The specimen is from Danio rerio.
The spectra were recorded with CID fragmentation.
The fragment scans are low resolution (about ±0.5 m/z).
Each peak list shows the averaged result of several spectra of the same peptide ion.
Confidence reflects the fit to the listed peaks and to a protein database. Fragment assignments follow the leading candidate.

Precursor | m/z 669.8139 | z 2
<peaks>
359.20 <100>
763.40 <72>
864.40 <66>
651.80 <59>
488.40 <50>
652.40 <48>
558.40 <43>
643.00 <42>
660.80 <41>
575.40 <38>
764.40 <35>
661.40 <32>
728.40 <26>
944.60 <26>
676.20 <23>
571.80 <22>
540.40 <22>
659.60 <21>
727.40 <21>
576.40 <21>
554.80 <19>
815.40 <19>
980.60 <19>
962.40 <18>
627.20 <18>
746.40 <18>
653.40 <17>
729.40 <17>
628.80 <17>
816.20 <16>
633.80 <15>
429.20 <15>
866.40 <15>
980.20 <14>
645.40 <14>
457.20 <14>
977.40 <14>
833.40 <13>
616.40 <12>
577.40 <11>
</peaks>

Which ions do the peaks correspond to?
359.20 -> y3, 488.40 -> y4, 575.40 -> y5, 676.20 -> y6, 763.40 -> y7, 864.40 -> y8, 977.40 -> y9, 554.80 -> y10(2+), 980.60 -> b9, 457.20 -> b4-H2O, 558.40 -> b5-H2O, 645.40 -> b6-H2O, 833.40 -> b8-H2O, 962.40 -> b9-H2O, 746.40 -> b7-H2O or y7-NH3, 660.80 -> precursor-H2O(2+)

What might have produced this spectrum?
ETMLTSTSEPSR
Certainty: confident
Competing matches: none close

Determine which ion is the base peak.
m/z 359.20 = y3; the last 3 residues (PSR), charge 1+.

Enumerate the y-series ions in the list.
y3, y4, y5, y6, y7, y8, y9 and y10.

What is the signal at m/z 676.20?
m/z 676.20: y6, the last 6 residues (TSEPSR), charge 1+.

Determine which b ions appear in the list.
b9.